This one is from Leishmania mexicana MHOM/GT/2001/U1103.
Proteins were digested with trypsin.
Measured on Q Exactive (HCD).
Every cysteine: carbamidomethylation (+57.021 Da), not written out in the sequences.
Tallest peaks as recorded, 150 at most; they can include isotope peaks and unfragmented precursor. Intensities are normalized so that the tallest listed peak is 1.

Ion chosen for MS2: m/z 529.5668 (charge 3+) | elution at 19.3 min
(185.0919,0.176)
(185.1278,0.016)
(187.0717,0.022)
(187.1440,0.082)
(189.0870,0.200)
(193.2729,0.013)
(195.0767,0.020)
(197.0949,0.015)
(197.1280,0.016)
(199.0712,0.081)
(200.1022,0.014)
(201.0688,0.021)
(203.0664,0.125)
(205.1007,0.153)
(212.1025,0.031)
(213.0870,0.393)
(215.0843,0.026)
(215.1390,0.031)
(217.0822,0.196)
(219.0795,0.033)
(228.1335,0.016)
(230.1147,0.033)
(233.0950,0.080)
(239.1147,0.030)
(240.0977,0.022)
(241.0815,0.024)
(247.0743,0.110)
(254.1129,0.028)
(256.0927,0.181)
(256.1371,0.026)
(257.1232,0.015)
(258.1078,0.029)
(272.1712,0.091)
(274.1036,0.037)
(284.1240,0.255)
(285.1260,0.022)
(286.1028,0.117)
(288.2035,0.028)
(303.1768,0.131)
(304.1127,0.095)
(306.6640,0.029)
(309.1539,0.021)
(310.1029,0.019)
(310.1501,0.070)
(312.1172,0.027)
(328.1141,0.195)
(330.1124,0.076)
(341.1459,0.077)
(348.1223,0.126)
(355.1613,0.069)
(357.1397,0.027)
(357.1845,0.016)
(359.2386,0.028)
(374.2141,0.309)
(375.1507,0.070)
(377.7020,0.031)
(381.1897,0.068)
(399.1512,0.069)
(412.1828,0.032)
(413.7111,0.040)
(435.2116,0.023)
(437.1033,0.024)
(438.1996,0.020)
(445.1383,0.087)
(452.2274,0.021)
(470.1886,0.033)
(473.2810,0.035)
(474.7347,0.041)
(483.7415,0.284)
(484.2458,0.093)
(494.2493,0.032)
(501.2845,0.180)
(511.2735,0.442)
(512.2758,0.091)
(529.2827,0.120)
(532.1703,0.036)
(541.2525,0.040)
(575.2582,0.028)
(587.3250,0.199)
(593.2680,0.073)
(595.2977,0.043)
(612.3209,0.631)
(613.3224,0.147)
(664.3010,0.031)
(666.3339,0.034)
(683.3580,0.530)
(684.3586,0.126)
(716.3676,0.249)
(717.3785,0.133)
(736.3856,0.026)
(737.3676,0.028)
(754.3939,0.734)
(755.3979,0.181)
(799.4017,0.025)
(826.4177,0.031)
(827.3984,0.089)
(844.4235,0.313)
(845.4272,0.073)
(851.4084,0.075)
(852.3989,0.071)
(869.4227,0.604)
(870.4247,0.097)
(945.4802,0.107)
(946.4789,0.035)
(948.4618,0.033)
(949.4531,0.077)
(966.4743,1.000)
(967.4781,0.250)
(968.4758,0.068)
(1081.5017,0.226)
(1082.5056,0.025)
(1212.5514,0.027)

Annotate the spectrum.
m/z 303.1768: y2 +QR
m/z 374.2141: y3 +A
m/z 511.2735: y4 +H
m/z 256.1371: y4 2+
m/z 612.3209: y5 +T
m/z 306.6640: y5 2+
m/z 683.3580: y6 +A
m/z 754.3939: y7 +A
m/z 377.7020: y7 2+
m/z 869.4227: y8 +D
m/z 435.2116: y8 2+
m/z 966.4743: y9 +P
m/z 483.7415: y9 2+
m/z 1081.5017: y10 +D
m/z 541.2525: y10 2+
m/z 1212.5514: y11 +M
m/z 274.1036: b3 +ASD
m/z 375.1507: b4 +T
m/z 357.1845: y3-NH3
m/z 494.2493: y4-NH3
m/z 595.2977: y5-NH3
m/z 666.3339: y6-NH3
m/z 736.3856: y7-H2O
m/z 737.3676: y7-NH3
m/z 851.4084: y8-H2O
m/z 852.3989: y8-NH3
m/z 948.4618: y9-H2O
m/z 949.4531: y9-NH3
m/z 474.7347: y9-H2O 2+
m/z 256.0927: b3-H2O
m/z 357.1397: b4-H2O
m/z 185.0919: internal DP-CO
m/z 187.0717: internal DA
m/z 189.0870: internal DT-CO
m/z 199.0712: internal DT-H2O
m/z 200.1022: internal AQ
m/z 203.0664: internal SD
m/z 205.1007: internal TM-CO
m/z 213.0870: internal DP
m/z 215.0843: internal TM-H2O
m/z 217.0822: internal DT
m/z 219.0795: internal MD-CO
m/z 233.0950: internal TM
m/z 239.1147: internal TH
m/z 247.0743: internal MD
m/z 258.1078: internal DAA
m/z 284.1240: internal PDA
m/z 286.1028: internal SDT-H2O
m/z 304.1127: internal SDT
m/z 310.1501: internal ATH
m/z 328.1141: internal DPD
m/z 330.1124: internal DTM-H2O
m/z 348.1223: internal DTM
m/z 355.1613: internal PDAA
m/z 381.1897: internal AATH
m/z 399.1512: internal DPDA
m/z 593.2680: internal PDAATH
m/z 285.1260: internal PDA iso1
m/z 484.2458: y9 2+ iso1
m/z 512.2758: y4 iso1
m/z 613.3224: y5 iso1
m/z 684.3586: y6 iso1
m/z 755.3979: y7 iso1
m/z 870.4247: y8 iso1
m/z 967.4781: y9 iso1
m/z 968.4758: y9 iso2
m/z 1082.5056: y10 iso1

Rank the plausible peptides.
ASDTMDPDAATHAQR - 99%

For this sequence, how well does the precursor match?
Theoretical m/z 529.5670; mass error -0.3 ppm.

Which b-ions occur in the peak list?
b3 and b4.